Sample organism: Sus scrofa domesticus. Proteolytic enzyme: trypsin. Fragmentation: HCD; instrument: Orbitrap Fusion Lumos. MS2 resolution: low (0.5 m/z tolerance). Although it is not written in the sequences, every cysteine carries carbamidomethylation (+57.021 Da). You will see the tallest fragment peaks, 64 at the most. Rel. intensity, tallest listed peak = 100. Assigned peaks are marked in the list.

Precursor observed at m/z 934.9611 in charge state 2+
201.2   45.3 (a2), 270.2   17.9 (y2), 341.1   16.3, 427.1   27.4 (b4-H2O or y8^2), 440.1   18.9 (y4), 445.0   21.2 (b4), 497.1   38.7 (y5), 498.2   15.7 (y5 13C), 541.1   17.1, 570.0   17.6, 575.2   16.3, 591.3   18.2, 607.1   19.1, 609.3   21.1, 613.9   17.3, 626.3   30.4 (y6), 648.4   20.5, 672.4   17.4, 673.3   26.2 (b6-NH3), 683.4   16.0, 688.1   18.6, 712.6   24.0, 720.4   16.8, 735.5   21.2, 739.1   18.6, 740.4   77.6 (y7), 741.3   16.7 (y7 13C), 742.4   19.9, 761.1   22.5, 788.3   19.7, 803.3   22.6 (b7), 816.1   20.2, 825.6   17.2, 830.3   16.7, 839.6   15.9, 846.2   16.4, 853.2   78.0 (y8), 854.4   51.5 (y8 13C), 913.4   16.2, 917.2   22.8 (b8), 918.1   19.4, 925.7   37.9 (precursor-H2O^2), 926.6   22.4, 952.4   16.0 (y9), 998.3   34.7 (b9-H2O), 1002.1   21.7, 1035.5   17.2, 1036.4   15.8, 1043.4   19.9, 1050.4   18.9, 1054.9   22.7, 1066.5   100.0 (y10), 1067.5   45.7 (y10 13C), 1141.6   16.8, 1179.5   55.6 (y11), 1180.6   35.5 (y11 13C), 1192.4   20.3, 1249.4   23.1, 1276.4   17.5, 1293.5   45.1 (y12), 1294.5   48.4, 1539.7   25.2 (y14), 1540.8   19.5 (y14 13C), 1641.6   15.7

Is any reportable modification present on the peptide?
Yes, namely a heavy SILAC label on K17.

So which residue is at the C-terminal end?
Residue: lysine (K).

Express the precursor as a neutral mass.
Neutral mass = 2 × (m/z − 1.00728) = 1867.908 Da.

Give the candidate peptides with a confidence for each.
EVTDMNLNVINEGGIDK(+8.01) 0.99